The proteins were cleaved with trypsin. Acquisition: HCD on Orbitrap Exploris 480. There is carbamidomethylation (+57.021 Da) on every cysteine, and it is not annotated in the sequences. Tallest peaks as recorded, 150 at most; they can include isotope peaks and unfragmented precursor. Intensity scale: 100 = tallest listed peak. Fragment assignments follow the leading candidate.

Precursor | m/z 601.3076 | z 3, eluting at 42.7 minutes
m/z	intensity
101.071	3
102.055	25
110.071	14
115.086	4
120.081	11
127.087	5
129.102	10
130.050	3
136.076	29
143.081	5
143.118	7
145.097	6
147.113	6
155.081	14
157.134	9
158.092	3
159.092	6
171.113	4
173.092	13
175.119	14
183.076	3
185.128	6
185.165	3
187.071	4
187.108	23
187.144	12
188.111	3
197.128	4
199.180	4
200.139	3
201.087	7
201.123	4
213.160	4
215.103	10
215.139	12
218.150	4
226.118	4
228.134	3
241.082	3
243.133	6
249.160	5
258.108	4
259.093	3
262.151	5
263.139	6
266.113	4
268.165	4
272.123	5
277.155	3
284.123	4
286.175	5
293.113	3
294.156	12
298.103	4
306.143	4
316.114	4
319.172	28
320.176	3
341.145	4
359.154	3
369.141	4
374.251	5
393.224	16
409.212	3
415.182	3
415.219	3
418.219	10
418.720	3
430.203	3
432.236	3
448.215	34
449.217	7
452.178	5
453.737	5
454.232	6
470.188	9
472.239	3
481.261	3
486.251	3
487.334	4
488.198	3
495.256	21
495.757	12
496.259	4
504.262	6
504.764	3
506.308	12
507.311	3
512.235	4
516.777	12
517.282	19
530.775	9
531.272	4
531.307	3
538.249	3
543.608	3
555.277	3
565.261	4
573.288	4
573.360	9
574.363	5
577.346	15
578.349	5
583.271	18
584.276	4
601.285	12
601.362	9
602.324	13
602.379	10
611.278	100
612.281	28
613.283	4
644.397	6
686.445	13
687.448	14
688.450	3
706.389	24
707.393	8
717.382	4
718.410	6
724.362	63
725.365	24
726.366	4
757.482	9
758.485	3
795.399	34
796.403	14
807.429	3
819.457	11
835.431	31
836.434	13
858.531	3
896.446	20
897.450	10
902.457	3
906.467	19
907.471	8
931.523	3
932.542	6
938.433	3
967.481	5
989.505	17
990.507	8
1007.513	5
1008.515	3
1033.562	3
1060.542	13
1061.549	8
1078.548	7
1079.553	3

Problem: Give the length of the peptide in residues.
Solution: Length: 17 residues.

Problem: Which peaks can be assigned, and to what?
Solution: 175.119 -> y1, 262.151 -> y2, 319.172 -> y3, 448.215 -> y4, 611.278 -> y5, 306.143 -> y5++, 724.362 -> y6, 795.399 -> y7, 896.446 -> y8, 967.481 -> y9, 294.156 -> b3, 393.224 -> b4, 506.308 -> b5, 577.346 -> b6, 706.389 -> b7, 835.431 -> b8, 418.219 -> b8++, 906.467 -> b9, 453.737 -> b9++, 1007.513 -> b10, 504.262 -> b10++, 1078.548 -> b11, 158.092 -> y1-NH3, 430.203 -> y4-H2O, 409.212 -> b8-H2O++, 989.505 -> b10-H2O, 495.256 -> b10-H2O++, 1060.542 -> b11-H2O, 530.775 -> b11-H2O++, 129.102 -> a2, 145.097 -> int AT-CO, 155.081 -> int AT-H2O, 157.134 -> int LA-CO, 173.092 -> int AT, 183.076 -> int AE-H2O, 185.128 -> int LA, 185.165 -> int VL-CO, 187.071 -> int EG, 201.087 -> int AE, 213.160 -> int VL, 241.082 -> int EE-H2O, 249.160 -> int LY-CO, 259.093 -> int EE, 268.165 -> int TAL-H2O, 277.155 -> int LY, 286.175 -> int TAL, 293.113 -> int YE, 102.055 -> imm E, 110.071 -> imm H, 136.076 -> imm Y, 320.176 -> y3 isotope, 418.720 -> b8++ isotope, 449.217 -> y4 isotope, 495.757 -> b10-H2O++ isotope, 496.259 -> b10-H2O++ 2nd isotope, 504.764 -> b10++ isotope, 507.311 -> b5 isotope, 531.272 -> b11-H2O++ isotope, 578.349 -> b6 isotope, 612.281 -> y5 isotope, 613.283 -> y5 2nd isotope, 707.393 -> b7 isotope, 725.365 -> y6 isotope, 726.366 -> y6 2nd isotope, 796.403 -> y7 isotope, 836.434 -> b8 isotope, 897.450 -> y8 isotope, 907.471 -> b9 isotope, 990.507 -> b10-H2O isotope, 1008.515 -> b10 isotope, 1061.549 -> b11-H2O isotope, 1079.553 -> b11 isotope

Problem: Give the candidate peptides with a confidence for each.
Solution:
#1 GVHVLAEEATALYEGSR | confident

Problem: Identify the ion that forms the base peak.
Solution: mz=611.278; ion=y5; description=the last 5 residues (YEGSR), charge 1+

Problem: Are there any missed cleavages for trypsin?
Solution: Zero missed sites.